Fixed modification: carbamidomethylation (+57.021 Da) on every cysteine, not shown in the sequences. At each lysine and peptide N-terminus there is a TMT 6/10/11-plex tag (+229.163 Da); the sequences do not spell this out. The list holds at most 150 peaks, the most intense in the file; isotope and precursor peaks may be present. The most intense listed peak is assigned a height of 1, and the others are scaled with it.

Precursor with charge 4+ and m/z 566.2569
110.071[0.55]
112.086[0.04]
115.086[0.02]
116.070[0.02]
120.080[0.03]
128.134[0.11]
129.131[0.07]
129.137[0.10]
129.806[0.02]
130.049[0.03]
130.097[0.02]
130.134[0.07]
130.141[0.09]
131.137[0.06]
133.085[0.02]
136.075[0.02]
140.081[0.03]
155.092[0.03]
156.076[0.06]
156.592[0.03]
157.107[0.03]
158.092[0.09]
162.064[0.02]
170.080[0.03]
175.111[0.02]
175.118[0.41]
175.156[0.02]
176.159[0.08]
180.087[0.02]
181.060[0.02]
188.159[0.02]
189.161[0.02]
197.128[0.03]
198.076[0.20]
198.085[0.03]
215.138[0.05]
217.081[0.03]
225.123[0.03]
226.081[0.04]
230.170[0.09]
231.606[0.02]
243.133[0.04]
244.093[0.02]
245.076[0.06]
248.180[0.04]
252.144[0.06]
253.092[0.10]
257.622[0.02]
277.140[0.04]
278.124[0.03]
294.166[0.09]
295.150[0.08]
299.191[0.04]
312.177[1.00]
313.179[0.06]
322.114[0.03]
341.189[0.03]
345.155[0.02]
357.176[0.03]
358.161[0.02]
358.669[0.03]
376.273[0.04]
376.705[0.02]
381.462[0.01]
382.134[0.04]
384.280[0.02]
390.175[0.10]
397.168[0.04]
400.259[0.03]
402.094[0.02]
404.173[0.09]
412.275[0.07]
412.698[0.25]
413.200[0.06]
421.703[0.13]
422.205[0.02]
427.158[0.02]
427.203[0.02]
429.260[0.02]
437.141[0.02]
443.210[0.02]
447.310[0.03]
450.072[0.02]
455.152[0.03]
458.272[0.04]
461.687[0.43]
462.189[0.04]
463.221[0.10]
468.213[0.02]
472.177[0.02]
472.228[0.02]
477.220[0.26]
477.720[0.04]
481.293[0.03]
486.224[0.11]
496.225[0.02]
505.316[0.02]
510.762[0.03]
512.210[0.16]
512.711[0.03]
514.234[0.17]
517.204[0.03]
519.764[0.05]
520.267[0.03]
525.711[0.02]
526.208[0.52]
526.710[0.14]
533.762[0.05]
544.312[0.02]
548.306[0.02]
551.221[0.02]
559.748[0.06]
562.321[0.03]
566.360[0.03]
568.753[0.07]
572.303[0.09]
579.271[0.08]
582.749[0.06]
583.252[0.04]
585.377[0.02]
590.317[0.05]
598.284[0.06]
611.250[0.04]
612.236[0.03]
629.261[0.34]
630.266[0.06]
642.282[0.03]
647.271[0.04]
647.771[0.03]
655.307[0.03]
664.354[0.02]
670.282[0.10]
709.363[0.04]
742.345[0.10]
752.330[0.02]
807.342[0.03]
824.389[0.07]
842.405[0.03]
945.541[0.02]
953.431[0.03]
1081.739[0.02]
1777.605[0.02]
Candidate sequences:
* S(+79.97)LCHDEIENLLDSDHR: confident, 99%
Modifications: phosphorylation on S1; Calculated mass: 2260.9987 Da; Matched intensity: 70%; Backbone bonds with an ion: 13 of 15; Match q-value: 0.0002; Source protein: M-phase inducer phosphatase 2 (CDC25B, P30305); Residues: 375-390; Protein's organism: Homo sapiens; Observed mass: 2260.998 Da; Residues whose order the peaks leave open: L2-C3, N9-L10
Identified fragments:
Imm-H: 110.071
Imm-R-NH3: 112.086
reporter ion: 128.134
reporter ion: 129.131
reporter ion: 129.137
reporter ion: 130.134
reporter ion: 130.141
reporter ion: 131.137
y2++: 156.592
y1-H2O: 157.107
y1-NH3: 158.092
y1: 175.118
int(EI-CO): 215.138
int(DE-CO): 217.081
int(EI-H2O): 225.123
int(EN-H2O): 226.081
cleaved tag: 230.170
int(EI): 243.133
int(EN): 244.093
int(DE): 245.076
int(HD): 253.092
y4++: 257.622
y2-H2O: 294.166
y2-NH3: 295.150
y2: 312.177
y2 isotope: 313.179
int(IEN): 357.176
int(DEI): 358.161
int(HDE): 382.134
b1: 397.168
b4++: 404.173
b2-H3PO4: 412.275
b5-H3PO4++: 412.698
b5-H3PO4++ isotope: 413.200
y3: 427.203
int(DSDH): 455.152
b5++: 461.687
b5++ isotope: 462.189
b6-H3PO4++: 477.220
b6-H3PO4++ isotope: 477.720
y4-H2O: 496.225
y4: 514.234
b6-H2O++: 517.204
b6++: 526.208
b6++ isotope: 526.710
b7-H3PO4++: 533.762
b3-H3PO4: 572.303
b7++: 582.749
b7++ isotope: 583.252
b8-H3PO4++: 598.284
y5-H2O: 611.250
y5-NH3: 612.236
y5: 629.261
y5 isotope: 630.266
a3: 642.282
b8++: 647.271
b8++ isotope: 647.771
b9-H3PO4++: 655.307
b3: 670.282
b4-H3PO4: 709.363
y6: 742.345
b4: 807.342
b5-H3PO4: 824.389
b6-H3PO4: 953.431

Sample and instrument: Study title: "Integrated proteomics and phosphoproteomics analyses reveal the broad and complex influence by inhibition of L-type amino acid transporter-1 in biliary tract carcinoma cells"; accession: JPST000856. Species of origin: Homo sapiens. The sample: strain: KKU-100; material: biliary tract cancer cells; extract: IMAC phosphopeptide enrichment. The proteins were cleaved with trypsin. The data come from Q Exactive.